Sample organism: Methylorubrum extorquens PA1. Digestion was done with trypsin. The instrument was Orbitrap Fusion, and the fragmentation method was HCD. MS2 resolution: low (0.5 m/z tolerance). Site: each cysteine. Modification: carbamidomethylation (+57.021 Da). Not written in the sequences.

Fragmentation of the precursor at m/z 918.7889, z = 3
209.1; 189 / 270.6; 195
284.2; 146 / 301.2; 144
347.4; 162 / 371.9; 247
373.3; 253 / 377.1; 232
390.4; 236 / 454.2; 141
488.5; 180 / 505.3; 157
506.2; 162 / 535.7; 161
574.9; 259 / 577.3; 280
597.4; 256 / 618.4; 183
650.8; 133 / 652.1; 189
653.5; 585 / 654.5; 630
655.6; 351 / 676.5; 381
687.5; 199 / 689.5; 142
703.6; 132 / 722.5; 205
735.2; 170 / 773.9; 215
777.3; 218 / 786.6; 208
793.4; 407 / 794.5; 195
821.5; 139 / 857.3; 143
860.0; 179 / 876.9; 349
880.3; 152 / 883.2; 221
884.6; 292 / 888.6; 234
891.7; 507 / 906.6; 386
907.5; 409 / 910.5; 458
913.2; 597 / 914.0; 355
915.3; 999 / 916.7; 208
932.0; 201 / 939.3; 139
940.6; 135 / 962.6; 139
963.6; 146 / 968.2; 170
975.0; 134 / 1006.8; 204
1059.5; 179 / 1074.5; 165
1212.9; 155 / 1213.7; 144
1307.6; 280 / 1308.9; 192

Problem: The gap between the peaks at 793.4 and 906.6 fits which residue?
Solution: Spacing 113.2 -> leucine or isoleucine (L/I), residue mass 113.1.

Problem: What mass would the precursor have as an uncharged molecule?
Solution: Result 2753.345 Da; calc: (m/z − 1.00728) × 3.

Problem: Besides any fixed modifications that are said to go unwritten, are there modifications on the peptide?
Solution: Nope.

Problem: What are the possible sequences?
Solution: AHEAEIAAIVGNEAAPTFANTVAAMER [0.99]

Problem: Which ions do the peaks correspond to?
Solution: y4 at 506.2; y5 at 577.3; y6 at 676.5; y7 at 777.3; y8 at 891.7; y9 at 962.6; y12 at 1307.6; y12^2 at 654.5; b2 at 209.1; b7 at 722.5; b8 at 793.4; b9 at 906.6; b13^2 at 653.5; prec-18^3 at 913.2; b8 iso1 at 794.5

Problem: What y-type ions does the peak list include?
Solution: y4, y5, y6, y7, y8, y9 and y12.

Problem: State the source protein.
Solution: Peptidase M3 (BK022_06555, A0A1S1P7Z5), residues 57 to 83.